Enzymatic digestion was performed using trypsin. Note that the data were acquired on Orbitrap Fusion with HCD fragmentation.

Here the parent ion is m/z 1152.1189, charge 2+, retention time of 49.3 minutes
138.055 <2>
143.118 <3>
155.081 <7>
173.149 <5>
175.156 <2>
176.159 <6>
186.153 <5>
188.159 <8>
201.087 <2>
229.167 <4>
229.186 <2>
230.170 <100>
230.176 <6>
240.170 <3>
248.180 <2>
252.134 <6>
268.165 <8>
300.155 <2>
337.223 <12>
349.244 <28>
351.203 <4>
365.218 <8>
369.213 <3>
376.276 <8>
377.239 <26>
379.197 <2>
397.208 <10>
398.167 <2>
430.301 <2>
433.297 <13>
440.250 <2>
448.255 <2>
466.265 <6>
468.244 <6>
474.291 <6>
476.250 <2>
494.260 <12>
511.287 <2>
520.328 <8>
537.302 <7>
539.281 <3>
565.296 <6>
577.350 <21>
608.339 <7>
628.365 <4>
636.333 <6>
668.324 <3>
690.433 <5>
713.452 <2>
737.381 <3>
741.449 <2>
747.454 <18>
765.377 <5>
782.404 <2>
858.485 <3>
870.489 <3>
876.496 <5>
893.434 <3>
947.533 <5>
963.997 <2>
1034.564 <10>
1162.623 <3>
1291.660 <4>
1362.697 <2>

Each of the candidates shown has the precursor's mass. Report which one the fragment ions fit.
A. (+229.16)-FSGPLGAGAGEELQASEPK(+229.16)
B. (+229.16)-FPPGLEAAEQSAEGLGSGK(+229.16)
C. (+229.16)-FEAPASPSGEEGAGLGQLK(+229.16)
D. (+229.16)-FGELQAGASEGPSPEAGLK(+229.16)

Candidate B. Compare the matched b and y ions: 3 for A, 18 for B, 3 for C and 3 for D.

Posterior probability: 0.99
Peak assignments: 230.170 = tag ion, 252.134 = PPG internal, 268.165 = PGL internal, 300.155 = GLE internal, 349.244 = a1, 365.218 = PPGL internal, 376.276 = y1, 377.239 = b1, 397.208 = PGLE internal, 433.297 = y2, 468.244 = PGLEA internal, 474.291 = b2, 494.260 = PPGLE internal, 520.328 = y3, 539.281 = PGLEAA internal, 565.296 = PPGLEA internal, 577.350 = y4, 628.365 = b4, 690.433 = y5, 713.452 = a5, 741.449 = b5, 747.454 = y6, 858.485 = y7-H2O, 870.489 = b6, 876.496 = y7, 947.533 = y8, 963.997 = y18²⁺, 1034.564 = y9, 1162.623 = y10, 1291.660 = y11, 1362.697 = y12